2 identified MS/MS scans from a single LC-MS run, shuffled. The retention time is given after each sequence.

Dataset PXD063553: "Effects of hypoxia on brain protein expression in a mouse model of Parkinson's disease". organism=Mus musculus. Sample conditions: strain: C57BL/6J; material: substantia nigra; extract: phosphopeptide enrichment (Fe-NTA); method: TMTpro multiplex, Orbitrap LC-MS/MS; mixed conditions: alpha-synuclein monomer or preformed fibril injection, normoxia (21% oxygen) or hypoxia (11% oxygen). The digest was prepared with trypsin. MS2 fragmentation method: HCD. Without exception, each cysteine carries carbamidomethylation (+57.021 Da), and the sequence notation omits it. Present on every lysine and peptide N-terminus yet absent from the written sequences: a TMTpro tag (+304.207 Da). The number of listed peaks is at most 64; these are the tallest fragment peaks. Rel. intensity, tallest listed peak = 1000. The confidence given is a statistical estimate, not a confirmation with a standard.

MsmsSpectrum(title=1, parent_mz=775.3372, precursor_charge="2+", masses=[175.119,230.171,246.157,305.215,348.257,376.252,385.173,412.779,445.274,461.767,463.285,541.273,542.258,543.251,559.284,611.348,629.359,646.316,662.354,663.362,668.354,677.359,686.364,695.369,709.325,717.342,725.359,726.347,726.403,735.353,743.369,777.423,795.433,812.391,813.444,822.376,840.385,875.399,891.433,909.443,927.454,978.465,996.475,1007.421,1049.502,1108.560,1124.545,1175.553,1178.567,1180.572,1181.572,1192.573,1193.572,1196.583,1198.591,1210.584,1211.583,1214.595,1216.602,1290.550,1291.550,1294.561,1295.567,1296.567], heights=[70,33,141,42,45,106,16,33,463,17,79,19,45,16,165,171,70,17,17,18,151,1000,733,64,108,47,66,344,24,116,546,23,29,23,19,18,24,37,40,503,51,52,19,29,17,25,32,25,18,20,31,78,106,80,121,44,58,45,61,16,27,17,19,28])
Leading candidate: AS[Phospho]PS[Phospho]PSPSEAR
Conf.: 0.98
Interpreted peaks: y1 = 175.119 | y2 = 246.157 | whole tag = 305.215 | a1 = 348.257 | b1 = 376.252 | internal PSEA = 385.173 | b2-H3PO4 = 445.274 | y5-H2O = 541.273 | y5-NH3 = 542.258 | b2 = 543.251 | y5 = 559.284 | y6 = 646.316 | b4-H3PO4 = 709.325 | y7-H2O = 725.359 | p-H3PO4++ = 726.347 | y7 = 743.369 | y8-H3PO4 = 812.391 | y9-H3PO4 = 909.443 | y9 = 1007.421
Recorded at 10.7 min

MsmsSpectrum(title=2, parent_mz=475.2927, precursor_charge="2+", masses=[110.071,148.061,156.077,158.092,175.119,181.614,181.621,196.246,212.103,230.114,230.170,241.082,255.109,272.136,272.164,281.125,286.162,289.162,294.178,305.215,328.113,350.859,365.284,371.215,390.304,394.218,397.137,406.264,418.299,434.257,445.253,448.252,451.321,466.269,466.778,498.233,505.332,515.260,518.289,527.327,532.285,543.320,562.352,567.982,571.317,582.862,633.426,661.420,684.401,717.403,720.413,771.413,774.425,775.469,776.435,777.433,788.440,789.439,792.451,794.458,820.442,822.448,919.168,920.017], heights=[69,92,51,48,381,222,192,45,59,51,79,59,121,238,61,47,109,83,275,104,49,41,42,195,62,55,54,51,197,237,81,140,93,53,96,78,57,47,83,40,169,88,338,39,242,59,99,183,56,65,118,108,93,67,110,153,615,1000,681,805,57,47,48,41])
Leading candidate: LSGAAAR
Conf.: 0.85
Competing matches: anything else (prob. 0.15)
Interpreted peaks: y1-NH3 = 158.092 | y1 = 175.119 | whole tag = 305.215 | a1 = 390.304 | b1 = 418.299 | y5 = 445.253 | p-NH3++ = 466.778 | b2 = 505.332 | y6-NH3 = 515.260 | y6 = 532.285 | b3 = 562.352 | b6 = 775.469
Recorded at 16.9 min